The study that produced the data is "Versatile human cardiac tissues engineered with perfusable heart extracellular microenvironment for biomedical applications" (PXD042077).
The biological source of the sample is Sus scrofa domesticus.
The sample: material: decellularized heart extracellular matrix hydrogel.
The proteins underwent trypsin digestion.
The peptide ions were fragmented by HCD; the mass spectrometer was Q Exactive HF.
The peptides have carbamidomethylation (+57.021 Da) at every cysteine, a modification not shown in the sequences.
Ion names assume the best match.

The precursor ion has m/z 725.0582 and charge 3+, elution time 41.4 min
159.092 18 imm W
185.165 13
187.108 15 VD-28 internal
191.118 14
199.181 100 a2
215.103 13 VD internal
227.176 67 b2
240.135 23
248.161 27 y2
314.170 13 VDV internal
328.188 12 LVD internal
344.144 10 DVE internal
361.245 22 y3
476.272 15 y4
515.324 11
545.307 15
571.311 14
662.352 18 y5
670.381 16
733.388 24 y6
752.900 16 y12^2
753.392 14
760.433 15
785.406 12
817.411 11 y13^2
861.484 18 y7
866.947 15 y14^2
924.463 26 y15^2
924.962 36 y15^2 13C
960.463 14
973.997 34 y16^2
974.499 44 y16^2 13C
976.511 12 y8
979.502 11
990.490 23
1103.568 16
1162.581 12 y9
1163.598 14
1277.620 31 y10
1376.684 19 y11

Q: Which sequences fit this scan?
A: ILVDVEKVDWDKAWDITK
Confidence in the match: very strong

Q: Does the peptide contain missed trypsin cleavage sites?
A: 2 altogether: after K7 and K12.

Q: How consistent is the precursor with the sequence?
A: The computed m/z is 725.0562; the error is therefore +2.8 ppm.

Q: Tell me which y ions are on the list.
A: y2, y3, y4, y5, y6, y7, y8, y9, y10, y11, y12, y13, y14, y15 and y16.

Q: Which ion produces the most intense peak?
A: The m/z 199.181 peak is a2, meaning the first 2 residues (IL), charge 1+, minus CO.